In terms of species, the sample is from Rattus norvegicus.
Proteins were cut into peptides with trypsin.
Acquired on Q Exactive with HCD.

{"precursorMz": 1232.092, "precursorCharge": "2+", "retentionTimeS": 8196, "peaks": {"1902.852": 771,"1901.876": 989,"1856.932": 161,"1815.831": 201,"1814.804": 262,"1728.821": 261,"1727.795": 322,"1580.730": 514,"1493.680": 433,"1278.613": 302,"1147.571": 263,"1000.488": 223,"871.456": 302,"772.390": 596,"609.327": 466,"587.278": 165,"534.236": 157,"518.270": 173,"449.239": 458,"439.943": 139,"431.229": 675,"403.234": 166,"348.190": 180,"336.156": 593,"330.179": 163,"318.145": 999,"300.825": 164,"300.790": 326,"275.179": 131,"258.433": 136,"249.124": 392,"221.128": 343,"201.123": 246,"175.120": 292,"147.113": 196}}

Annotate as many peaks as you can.
147.113 y1+ +K
609.327 y5+
772.390 y6+ +Y
871.456 y7+ +V
1000.488 y8+ +E
1147.571 y9+ +F
1278.613 y10+ +M
1493.680 y12+ +SQ
1580.730 y13+ +S
1727.795 y14+ +F
1814.804 y15+ +S
1901.876 y16+ +S
249.124 b2+ +TF
336.156 b3+ +S
449.239 b4+ +L
318.145 b3-H2O+
431.229 b4-H2O+
221.128 a2+
201.123 SL internal
330.179 FSL-H2O internal
348.190 FSL internal

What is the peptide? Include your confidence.
TFSLISSFSSQMFEVYSDFLK (secure, 99%)

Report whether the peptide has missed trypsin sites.
Zero missed sites.

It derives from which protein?
Cytochrome P450 2B3 (Cyp2b3, P13107), residues 205 to 225.